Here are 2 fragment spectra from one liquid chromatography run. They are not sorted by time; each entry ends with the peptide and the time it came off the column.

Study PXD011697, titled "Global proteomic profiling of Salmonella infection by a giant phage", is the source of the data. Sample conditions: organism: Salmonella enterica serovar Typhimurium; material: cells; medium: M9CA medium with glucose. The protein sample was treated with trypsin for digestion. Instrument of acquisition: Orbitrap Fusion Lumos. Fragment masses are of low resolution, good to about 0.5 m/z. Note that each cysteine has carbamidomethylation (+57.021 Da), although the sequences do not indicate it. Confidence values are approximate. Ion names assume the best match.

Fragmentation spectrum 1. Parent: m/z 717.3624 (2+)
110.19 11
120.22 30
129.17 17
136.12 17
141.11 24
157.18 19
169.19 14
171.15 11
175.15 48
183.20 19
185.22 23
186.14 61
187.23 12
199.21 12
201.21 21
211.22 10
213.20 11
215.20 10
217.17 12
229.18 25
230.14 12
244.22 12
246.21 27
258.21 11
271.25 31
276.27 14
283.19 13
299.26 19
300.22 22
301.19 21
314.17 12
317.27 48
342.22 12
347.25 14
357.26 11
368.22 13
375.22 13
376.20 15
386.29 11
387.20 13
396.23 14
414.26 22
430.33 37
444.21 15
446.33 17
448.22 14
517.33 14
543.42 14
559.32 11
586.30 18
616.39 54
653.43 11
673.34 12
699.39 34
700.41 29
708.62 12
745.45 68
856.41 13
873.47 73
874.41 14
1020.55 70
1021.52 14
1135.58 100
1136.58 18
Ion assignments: 120.22 [immonium F] | 157.18 [y1-H2O] | 175.15 [y1] | 186.14 [b3] | 229.18 [y2-NH3] | 246.21 [y2] | 271.25 [a4] | 299.26 [b4] | 300.22 [y3-NH3] | 317.27 [y3] | 386.29 [a5] | 396.23 [b5-H2O] | 414.26 [b5] | 430.33 [y4] | 616.39 [y5] | 708.62 [parent-H2O++] | 745.45 [y6] | 873.47 [y7] | 874.41 [y7 isotope] | 1020.55 [y8] | 1021.52 [y8 isotope] | 1135.58 [y9] | 1136.58 [y9 isotope]
Putative peptide: GGALDFQEWLAAR
Probability: 0.99
RT: 86.0 min

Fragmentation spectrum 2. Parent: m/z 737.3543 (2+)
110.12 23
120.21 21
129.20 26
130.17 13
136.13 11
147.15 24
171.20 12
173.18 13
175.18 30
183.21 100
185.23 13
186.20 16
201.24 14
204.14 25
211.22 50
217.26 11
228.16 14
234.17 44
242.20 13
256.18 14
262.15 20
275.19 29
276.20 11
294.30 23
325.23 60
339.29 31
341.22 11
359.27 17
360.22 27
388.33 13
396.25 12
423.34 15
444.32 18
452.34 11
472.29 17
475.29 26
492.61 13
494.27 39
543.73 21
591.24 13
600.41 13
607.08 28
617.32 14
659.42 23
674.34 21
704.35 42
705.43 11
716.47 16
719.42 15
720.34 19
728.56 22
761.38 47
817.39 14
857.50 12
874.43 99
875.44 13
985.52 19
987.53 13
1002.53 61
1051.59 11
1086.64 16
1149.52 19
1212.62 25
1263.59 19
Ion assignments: 120.21 [immonium F] | 175.18 [y1] | 183.21 [a2] | 211.22 [b2] | 325.23 [b3] | 360.22 [y3] | 444.32 [a4] | 472.29 [b4] | 475.29 [y4] | 600.41 [b5] | 704.35 [y7] | 705.43 [y7 isotope] | 728.56 [parent-H2O++] | 817.39 [y8] | 874.43 [y9] | 875.44 [y9 isotope] | 985.52 [y10-NH3] | 1002.53 [y10] | 1149.52 [y11] | 1263.59 [y12]
Putative peptide: PINFQGLGGDDANR
Probability: 0.99
RT: 53.7 min